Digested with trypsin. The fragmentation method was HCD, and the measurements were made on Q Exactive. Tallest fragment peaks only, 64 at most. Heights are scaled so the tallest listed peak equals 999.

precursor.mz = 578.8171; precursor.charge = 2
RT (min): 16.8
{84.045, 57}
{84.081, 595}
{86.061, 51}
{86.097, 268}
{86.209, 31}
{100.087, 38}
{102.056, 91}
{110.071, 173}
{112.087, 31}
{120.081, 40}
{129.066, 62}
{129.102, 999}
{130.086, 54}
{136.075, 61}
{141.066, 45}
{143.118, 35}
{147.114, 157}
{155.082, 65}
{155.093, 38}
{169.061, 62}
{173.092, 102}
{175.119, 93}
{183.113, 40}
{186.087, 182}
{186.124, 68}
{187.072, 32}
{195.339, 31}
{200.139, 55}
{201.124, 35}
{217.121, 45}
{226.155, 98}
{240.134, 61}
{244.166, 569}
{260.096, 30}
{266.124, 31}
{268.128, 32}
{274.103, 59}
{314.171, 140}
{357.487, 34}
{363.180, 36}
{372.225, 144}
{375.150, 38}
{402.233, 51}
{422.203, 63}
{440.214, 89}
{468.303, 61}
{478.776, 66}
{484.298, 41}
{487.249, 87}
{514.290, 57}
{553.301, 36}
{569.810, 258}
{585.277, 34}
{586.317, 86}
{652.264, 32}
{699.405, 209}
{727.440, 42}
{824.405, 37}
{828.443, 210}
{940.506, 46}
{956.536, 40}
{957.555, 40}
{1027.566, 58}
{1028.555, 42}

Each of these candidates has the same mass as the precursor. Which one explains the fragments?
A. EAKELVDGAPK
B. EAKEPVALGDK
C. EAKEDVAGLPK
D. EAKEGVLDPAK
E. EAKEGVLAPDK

Answer: A, EAKELVDGAPK. Count the b and y ions that match: 11 for A, 7 for B, 8 for C, 7 for D and 7 for E.

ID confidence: 99%
Peak identities: 84.045 = imm E-H2O, 84.081 = imm K-NH3, 86.097 = imm L/I, 102.056 = a1, 129.102 = y1-H2O, 130.086 = y1-NH3, 147.114 = y1, 173.092 = a2, 226.155 = y2-H2O, 244.166 = y2, 372.225 = y4, 440.214 = b4-H2O, 478.776 = y9²⁺, 487.249 = y5, 514.290 = y10²⁺, 553.301 = b5-H2O, 569.810 = precursor-H2O²⁺, 586.317 = y6, 699.405 = y7, 824.405 = b8-H2O, 828.443 = y8, 956.536 = y9, 1027.566 = y10